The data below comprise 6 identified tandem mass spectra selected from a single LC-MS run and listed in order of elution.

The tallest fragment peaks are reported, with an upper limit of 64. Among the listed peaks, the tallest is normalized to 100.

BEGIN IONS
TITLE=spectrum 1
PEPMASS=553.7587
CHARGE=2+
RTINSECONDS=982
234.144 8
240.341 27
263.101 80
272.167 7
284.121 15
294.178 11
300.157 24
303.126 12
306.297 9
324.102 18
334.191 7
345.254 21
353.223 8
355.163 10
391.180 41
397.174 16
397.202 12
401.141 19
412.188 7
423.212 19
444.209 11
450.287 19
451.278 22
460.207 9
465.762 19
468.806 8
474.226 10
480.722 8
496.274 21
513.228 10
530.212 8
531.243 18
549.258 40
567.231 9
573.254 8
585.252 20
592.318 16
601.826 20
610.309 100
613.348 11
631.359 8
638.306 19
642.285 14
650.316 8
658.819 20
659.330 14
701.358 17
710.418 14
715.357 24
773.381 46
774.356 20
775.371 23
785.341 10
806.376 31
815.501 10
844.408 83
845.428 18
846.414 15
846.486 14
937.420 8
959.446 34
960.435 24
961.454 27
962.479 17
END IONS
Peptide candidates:
1. FDAYC[Carbamidomethyl]FKR	almost certain, 99%
PTMs: carbamidomethylation on C5
Formula: C51H71N13O13S
Source protein: Versican (VCAN, A0AC11EJL9)
Location: 342-349
Peak assignments:
263.10 b2
450.29 y3
610.31 y4
773.38 y5
844.41 y6
959.45 y7

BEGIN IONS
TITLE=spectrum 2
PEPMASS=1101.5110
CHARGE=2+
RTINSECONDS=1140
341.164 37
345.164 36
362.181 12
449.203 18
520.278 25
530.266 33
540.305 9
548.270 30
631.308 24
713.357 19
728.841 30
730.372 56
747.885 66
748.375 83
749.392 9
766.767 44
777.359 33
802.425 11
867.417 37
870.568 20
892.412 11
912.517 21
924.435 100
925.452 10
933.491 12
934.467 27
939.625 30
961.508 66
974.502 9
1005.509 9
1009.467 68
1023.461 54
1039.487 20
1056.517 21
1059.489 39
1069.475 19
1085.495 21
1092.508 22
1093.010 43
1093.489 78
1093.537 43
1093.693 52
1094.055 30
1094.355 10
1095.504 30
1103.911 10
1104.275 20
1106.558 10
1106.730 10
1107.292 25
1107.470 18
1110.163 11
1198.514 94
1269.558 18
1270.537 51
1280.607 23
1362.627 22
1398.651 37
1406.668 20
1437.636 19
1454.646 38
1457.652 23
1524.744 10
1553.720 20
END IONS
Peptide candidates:
1. SPYTVTVGQAC[Carbamidomethyl]NPGAC[Carbamidomethyl]HAVGR	highly likely, 90%
PTMs: carbamidomethylation on C11 and carbamidomethylation on C16
Formula: C91H144N30O30S2
Peak assignments:
449.20 b4
520.28 a5
530.27 b5-H2O
548.27 b5
631.31 b6-H2O
730.37 b7-H2O
748.38 b7
777.36 y15 2+
924.44 y9
1009.47 y19 2+
1092.51 precursor-H2O 2+
1093.01 precursor-NH3 2+
1198.51 y11
1269.56 y12
1437.64 y14-NH3
1454.65 y14
1553.72 y15

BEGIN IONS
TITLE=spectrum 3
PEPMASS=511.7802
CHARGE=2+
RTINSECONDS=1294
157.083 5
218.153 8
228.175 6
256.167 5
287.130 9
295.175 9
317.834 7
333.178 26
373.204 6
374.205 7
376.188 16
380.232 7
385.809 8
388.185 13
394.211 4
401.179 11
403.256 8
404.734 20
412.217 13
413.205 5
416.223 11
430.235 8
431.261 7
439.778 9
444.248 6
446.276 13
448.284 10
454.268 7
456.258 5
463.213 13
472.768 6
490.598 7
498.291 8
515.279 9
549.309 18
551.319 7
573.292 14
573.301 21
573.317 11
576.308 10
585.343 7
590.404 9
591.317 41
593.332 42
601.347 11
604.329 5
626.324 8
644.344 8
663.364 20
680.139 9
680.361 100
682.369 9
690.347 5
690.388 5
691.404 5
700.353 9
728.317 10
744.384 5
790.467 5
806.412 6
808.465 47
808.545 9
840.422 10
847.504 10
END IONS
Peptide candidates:
1. DVKSFLDAK	almost certain, 99%
PTMs: none
Formula: C46H75N11O15
Peak assignments:
218.15 y2
333.18 y3
376.19 int. FLD
394.21 b7-H2O 2+
404.73 y7 2+
412.22 b4-H2O
413.21 b4-NH3
430.24 b4
454.27 y8 2+
576.31 y5-NH3
593.33 y5
680.36 y6
690.39 b6
808.47 y7

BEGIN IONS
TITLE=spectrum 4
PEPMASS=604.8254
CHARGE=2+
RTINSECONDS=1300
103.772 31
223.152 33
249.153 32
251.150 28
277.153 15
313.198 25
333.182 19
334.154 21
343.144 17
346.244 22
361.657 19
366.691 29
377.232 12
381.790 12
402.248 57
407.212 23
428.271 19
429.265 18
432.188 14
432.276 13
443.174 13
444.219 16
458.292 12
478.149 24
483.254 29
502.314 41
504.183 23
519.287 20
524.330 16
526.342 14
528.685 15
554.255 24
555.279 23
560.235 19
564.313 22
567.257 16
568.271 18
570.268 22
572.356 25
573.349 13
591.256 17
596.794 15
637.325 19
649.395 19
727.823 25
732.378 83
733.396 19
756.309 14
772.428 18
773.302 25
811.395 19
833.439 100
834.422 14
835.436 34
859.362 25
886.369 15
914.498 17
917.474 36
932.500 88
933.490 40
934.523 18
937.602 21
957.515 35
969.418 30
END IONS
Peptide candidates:
1. YIVTC[Carbamidomethyl]AVVQR	almost certain, 99%
PTMs: carbamidomethylation on C5
Formula: C53H89N15O15S
Peak assignments:
277.15 b2
366.69 y6 2+
402.25 y3
572.36 y5
732.38 y6
833.44 y7
914.50 y8-H2O
932.50 y8

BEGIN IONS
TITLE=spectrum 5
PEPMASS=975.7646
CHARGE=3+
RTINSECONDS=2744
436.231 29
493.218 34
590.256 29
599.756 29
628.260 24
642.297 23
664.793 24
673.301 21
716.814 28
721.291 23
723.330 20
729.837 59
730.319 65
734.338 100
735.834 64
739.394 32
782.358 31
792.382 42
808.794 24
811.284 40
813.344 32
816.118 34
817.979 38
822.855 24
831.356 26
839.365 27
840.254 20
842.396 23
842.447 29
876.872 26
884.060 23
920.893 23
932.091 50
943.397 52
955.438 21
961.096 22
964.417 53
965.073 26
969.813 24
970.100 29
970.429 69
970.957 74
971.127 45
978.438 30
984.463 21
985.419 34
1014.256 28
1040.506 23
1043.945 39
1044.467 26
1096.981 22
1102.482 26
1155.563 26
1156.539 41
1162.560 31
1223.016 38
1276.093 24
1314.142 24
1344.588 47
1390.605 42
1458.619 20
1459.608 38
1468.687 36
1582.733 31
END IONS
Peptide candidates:
1. YRGSVC[Carbamidomethyl]DFPDFNPSQDAETLYNAMK	highly likely, 90%
PTMs: carbamidomethylation on C6
Formula: C127H185N33O43S2
Peak assignments:
493.22 b8 2+
590.26 b10-H2O 2+
628.26 int. PSQDAE
642.30 y11 2+
721.29 b12-NH3 2+
723.33 b6
734.34 y13 2+
739.39 y6
782.36 y14-H2O 2+
813.34 b14-NH3 2+
876.87 b15-H2O 2+
943.40 b16 2+
970.10 precursor-NH3 3+
970.43 precursor-NH3 3+ iso1
970.96 y17 2+
985.42 b8
1040.51 y9
1044.47 y18 2+
1223.02 b21-H2O 2+
1344.59 b11
1458.62 b12

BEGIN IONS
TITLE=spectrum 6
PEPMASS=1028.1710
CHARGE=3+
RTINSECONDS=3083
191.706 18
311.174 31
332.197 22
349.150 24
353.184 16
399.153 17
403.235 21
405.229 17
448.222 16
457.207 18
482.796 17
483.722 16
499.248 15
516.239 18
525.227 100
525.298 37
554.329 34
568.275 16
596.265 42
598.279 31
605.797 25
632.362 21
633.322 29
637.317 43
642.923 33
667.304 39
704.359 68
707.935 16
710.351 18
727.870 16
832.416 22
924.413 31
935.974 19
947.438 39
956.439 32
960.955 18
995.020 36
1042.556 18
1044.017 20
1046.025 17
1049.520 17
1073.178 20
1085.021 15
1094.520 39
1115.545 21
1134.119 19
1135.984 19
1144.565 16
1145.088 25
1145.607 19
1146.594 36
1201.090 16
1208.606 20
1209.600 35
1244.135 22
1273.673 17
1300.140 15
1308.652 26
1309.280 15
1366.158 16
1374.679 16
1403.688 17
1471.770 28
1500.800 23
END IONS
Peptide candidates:
1. [Gln->pyro-Glu]-QQVEGAAQEAVTSAGTAVQQVVDQATEAGQK	highly likely, 90%
PTMs: cyclisation to pyroglutamate on the N-terminus
Formula: C127H208N38O51
Source protein: Adipogenesis regulatory factor (JEQ12_013041, A0A835ZRK7)
Location: 11-41
Peak assignments:
311.17 a3
332.20 y3
403.24 y4
525.23 b5
568.28 a6
596.27 b6
633.32 y6
637.32 y12 2+
667.30 b7
704.36 y7
832.42 y8
924.41 b9
935.97 y19-NH3 2+
947.44 y9
1094.52 b11
1144.57 y23 2+
1208.61 y24 2+
1244.14 y25 2+

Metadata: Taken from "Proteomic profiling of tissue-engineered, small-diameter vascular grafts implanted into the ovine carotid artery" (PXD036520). Species of origin: Ovis aries. The enzyme used for digestion was trypsin. For these measurements the instrument was timsTOF Pro.